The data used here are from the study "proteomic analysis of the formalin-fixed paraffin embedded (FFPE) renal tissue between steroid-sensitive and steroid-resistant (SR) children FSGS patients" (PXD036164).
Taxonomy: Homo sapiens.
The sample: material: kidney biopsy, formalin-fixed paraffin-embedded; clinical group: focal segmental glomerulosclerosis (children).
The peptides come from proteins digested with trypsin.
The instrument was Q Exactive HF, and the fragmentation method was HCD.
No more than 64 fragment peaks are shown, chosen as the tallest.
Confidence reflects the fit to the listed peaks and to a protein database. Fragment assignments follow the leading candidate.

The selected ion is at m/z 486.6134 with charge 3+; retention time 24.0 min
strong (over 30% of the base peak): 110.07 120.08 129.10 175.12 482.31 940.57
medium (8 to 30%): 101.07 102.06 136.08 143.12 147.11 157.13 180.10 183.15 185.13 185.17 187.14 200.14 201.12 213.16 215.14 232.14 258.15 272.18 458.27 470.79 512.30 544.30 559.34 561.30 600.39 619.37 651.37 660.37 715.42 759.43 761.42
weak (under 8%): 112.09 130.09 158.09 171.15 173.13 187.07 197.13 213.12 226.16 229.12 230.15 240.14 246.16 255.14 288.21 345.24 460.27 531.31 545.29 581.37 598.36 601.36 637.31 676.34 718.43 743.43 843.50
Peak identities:
  101.07 imm(Q)
  112.09 imm(R-NH3)
  129.10 a1
  158.09 y1-NH3
  175.12 y1
  230.15 a2
  240.14 b2-H2O
  246.16 y2
  258.15 b2
  470.79 y8++
  544.30 y9++
  600.39 y5
  651.37 y11++
  715.42 y6
  940.57 y8
Top candidate: [Carbamidomethyl]-VTIM[Oxidation]PKDIQLAR - 0.85
Intensity explained: 33%; Bonds covered: 8 of 11; Observed mass: 1456.818 Da